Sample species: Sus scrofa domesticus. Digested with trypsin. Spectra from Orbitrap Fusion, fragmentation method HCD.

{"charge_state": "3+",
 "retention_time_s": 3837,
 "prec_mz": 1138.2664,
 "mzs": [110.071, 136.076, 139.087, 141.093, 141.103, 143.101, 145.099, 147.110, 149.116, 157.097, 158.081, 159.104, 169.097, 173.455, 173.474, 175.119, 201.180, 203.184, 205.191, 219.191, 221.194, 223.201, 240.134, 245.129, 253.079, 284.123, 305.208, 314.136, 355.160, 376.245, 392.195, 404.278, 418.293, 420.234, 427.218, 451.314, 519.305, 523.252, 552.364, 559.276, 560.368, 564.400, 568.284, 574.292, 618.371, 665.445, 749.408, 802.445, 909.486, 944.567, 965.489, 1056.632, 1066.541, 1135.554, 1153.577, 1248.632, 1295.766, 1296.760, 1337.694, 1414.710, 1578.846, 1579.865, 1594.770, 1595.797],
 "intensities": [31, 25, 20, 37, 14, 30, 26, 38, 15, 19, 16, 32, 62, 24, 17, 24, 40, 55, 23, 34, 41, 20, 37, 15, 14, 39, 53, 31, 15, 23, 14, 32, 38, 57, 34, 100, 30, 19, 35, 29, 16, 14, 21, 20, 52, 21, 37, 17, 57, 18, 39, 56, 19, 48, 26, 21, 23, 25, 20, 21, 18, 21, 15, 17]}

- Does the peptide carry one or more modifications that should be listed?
  Yes, the peptide has an iTRAQ 8-plex tag on the N-terminus and an iTRAQ 8-plex tag on K27.

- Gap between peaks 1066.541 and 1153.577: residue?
  That is a gap of 87.036, so it matches serine (S) (residue mass 87.032).

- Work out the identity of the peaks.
  451.314 → y1 +K(+304.21)
552.364 → y2 +T
665.445 → y3 +I
1056.632 → y6 +PFF
1295.766 → y9 +PAA
420.234 → b1 +(+304.21)-D
519.305 → b2 +V
618.371 → b3 +V
749.408 → b4 +M
965.489 → b6 +TD
1066.541 → b7 +T
1153.577 → b8 +S
1337.694 → b10 +IA
1595.797 → b12 +EE
1135.554 → b8-H2O
1248.632 → b9-H2O
240.134 → internal-PAA
284.123 → internal-PGE
355.160 → internal-APGE
392.195 → internal-PFF
523.252 → internal-PAAPGE
1296.760 → y9 isotope

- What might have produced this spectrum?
  (+304.21)-DVVMTDTSIAEEPAAPGEPAAPFFITK(+304.21) [high, 99%]